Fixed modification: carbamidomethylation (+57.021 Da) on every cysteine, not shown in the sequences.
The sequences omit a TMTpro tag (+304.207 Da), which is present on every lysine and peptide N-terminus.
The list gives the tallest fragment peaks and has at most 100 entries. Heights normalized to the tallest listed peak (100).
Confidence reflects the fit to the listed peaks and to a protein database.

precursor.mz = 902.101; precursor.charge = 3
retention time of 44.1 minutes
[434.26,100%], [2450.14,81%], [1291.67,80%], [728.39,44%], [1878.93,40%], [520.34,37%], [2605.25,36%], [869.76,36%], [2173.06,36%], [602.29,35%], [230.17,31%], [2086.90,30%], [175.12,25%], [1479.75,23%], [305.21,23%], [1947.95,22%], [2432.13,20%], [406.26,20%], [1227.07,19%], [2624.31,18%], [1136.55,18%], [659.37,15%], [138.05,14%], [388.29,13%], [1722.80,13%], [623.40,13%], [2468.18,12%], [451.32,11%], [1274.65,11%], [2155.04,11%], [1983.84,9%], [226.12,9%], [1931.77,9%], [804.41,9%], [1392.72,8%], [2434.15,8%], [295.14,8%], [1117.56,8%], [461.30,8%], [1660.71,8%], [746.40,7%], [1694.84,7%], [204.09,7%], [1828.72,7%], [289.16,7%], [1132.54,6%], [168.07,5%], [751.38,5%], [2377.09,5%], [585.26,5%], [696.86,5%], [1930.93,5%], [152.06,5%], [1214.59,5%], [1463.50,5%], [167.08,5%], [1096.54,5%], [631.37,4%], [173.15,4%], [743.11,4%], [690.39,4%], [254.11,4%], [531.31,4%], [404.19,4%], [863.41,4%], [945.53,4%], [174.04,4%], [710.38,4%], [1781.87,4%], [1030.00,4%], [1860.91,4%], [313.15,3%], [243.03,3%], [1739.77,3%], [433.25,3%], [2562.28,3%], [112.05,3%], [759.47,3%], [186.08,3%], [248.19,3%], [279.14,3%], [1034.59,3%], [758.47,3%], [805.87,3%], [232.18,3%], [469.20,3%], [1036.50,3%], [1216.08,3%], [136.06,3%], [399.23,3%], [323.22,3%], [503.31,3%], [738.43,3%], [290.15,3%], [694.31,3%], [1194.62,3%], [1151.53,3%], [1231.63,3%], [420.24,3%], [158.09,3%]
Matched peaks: b1 (434.26) | y8 (1291.67) | b4-H3PO4 (728.39) | y14 (1878.93) | y17-H3PO4 (2173.06) | y5 (602.29) | y1 (175.12) | y10 (1479.75) | cleaved tag (305.21) | y15-H3PO4 (1947.95) | a1 (406.26) | b3 (659.37) | y8-NH3 (1274.65) | internal PQ (226.12) | y11++ (804.41) | y9 (1392.72) | internal PTN-H2O (295.14) | y12 (1694.84) | y5-NH3 (585.26) | y9++ (696.86) | b9-H3PO4 (1214.59) | a3 (631.37) | internal PCK (690.39) | b2 (531.31) | y3 (404.19) | y13 (1781.87) | y14-H2O (1860.91) | internal PTN (313.15) | y6 (1034.59) | a2 (503.31) | y2 (290.15) | y7 (1194.62) | y1-NH3 (158.09)
Likeliest peptide: EPQS[Phospho]PSSQSTPCKPTNDR 0.90 or EPQSPS[Phospho]SQSTPCKPTNDR 0.05
Positional isomers that this scan does not fully resolve.
Modifications: phosphorylation on S4; Chemical formula: C96[13C]14H181N28[15N]4O42PS; Theoretical neutral mass: 2703.2821 Da; Taxon: Mus musculus

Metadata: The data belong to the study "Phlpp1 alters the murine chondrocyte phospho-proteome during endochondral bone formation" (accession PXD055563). Sample organism: Mus musculus. Recorded for this sample: material: chondrocytes; extract: phosphopeptide enriched (Fe-NTA); fraction: 03. The proteins had been digested by trypsin. Tandem mass spectra were obtained on Orbitrap Fusion Lumos.